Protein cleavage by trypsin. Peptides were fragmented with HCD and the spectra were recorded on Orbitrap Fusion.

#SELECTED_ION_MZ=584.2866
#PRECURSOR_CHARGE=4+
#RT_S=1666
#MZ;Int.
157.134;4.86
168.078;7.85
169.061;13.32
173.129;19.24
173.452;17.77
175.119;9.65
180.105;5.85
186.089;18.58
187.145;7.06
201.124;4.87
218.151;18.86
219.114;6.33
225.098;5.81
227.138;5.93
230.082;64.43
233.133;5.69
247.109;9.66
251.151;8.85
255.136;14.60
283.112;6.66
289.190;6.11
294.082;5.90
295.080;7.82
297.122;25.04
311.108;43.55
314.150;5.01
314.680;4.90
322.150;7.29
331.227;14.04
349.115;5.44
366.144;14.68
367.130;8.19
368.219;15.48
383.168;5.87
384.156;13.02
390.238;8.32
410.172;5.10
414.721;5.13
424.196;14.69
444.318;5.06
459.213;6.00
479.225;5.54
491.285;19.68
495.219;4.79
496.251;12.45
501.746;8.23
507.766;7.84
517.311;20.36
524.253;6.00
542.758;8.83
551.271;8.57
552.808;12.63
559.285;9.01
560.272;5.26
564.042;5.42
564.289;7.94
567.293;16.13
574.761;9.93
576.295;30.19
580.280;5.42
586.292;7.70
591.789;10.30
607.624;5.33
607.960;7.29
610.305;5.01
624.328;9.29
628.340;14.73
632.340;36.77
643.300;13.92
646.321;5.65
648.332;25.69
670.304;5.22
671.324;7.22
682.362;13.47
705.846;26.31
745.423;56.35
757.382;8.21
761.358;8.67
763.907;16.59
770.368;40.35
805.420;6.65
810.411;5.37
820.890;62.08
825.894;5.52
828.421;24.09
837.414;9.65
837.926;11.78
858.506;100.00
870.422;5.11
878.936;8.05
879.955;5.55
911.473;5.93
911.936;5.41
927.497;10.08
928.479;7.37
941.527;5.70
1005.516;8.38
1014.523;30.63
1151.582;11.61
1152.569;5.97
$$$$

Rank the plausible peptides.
{"QGQSLM[+15.9949]M[+15.9949]YVIHSVAEHTTAAK": 0.99}

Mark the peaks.
168.078,b2-H2O
169.061,b2-NH3
186.089,b2
201.124,y2-NH3
218.151,y2
289.190,y3
297.122,b3-NH3
314.150,b3
314.680,y6++
383.168,b4-H2O
384.156,b4-NH3
390.238,y4
414.721,y8++
491.285,y5
496.251,b5-H2O
507.766,y10++
567.293,y11-H2O++
576.295,y11++
607.624,y16+++
607.960,y16+++ isotope
624.328,y12-NH3++
628.340,y6
643.300,b6-H2O
682.362,y13++
757.382,y7
763.907,y14++
805.420,y15-CH4SO++
810.411,y8-H2O
828.421,y8
837.414,y15++
927.497,y9
1014.523,y10
1151.582,y11
Probably co-isolated: YM[+15.9949]IIDTAGIR [z=2] - y1 175.119, b2 311.108, y5 517.311, y6 632.340, y7 745.423, y8 858.506